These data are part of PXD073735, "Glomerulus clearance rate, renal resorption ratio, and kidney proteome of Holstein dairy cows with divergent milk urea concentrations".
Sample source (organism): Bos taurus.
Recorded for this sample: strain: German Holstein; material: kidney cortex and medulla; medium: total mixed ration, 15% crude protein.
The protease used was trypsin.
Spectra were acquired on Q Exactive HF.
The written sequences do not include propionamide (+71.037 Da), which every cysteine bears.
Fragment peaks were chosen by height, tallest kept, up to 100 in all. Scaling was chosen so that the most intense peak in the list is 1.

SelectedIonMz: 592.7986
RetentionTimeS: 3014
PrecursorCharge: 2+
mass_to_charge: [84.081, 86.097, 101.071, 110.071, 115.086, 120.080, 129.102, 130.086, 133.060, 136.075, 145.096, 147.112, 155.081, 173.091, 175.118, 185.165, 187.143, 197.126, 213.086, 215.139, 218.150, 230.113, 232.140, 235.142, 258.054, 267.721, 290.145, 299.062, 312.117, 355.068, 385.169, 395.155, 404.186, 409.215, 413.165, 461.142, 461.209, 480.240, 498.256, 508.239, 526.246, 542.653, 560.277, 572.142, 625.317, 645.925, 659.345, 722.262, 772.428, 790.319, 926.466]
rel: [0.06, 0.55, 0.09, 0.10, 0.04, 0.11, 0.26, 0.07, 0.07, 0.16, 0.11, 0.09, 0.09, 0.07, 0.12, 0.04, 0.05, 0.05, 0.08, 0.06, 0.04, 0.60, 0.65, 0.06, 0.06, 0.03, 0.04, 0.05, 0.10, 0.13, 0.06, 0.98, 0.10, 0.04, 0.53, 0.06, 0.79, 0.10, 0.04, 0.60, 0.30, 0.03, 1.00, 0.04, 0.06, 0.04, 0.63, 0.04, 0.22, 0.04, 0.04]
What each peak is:
  560.28 y6
  395.16 b4-H2O
  461.21 y5
  232.14 y2
  659.35 y7
  508.24 b5-H2O
  86.10 imm. L/I
  413.17 b4
  526.25 b5
  772.43 y8
  175.12 y1
  145.10 internal AT-CO
  404.19 y4
  312.12 b3
  155.08 internal AT-H2O
  101.07 imm. Q
  213.09 a2
  173.09 internal AT
  625.32 b6
  215.14 internal TL
  385.17 a4
  187.14 internal TL-CO
  197.13 internal TL-H2O
  498.26 a5
Candidates, best first: {"[Gln->pyro-Glu]-QEATLVVGGDGR": "99%"}
Modifications: cyclisation to pyroglutamate on the N-terminus | Calculated mass: 1183.5833 Da | Intensity explained: 75% | Bond coverage: 8 of 11 | Observed mass: 1183.583 Da | Residues the ladder does not order: Q1-A3, G9-D10